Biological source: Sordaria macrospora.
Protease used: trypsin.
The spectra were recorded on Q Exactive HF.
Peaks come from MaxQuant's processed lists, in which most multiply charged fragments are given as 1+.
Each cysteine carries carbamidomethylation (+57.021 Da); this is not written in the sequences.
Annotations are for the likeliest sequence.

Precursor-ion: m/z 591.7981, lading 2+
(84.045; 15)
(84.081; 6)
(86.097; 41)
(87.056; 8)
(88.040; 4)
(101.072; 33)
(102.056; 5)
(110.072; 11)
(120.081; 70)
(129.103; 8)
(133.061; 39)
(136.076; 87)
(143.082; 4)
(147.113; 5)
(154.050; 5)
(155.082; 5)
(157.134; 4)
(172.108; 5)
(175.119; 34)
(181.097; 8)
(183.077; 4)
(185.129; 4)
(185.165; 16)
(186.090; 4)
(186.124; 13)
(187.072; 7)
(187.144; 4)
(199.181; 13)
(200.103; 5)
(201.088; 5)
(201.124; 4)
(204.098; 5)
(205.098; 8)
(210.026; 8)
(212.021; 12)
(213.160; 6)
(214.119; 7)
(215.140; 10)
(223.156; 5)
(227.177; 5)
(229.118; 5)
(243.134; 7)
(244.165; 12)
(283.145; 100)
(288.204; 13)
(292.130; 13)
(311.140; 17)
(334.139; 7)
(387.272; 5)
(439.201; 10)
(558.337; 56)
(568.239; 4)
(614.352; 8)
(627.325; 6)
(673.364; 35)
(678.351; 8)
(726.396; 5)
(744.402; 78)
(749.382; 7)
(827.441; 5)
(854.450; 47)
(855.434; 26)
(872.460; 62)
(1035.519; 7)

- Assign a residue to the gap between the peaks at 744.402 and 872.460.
  The peaks are 128.058 apart, matching glutamine (Q) with residue mass 128.059.

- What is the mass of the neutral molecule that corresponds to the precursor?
  1181.582 Da, i.e. (m/z − 1.00728) × 2.

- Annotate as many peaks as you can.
  imm Q-NH3: 84.045
imm L/I: 86.097
imm N: 87.056
imm D: 88.040
imm Q: 101.072
imm F: 120.081
imm Y: 136.076
QA-CO internal: 172.108
y1: 175.119
VL-CO internal: 185.165
NV-CO internal: 186.124
AD internal: 187.072
QA internal: 200.103
VL internal: 213.160
NV internal: 214.119
a2: 283.145
y2: 288.204
YQ internal: 292.130
b2: 311.140
y3: 387.272
b3: 439.201
y5: 558.337
y6: 673.364
y7-H2O: 726.396
y7: 744.402
y8-H2O: 854.450
y8-NH3: 855.434
y8: 872.460
y9: 1035.519

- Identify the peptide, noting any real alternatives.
  * FYQADGNVLR	99%

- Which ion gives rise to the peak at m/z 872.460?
  That peak, m/z 872.460, is y8: the last 8 residues (QADGNVLR), charge 1+.

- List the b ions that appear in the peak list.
  b2 and b3.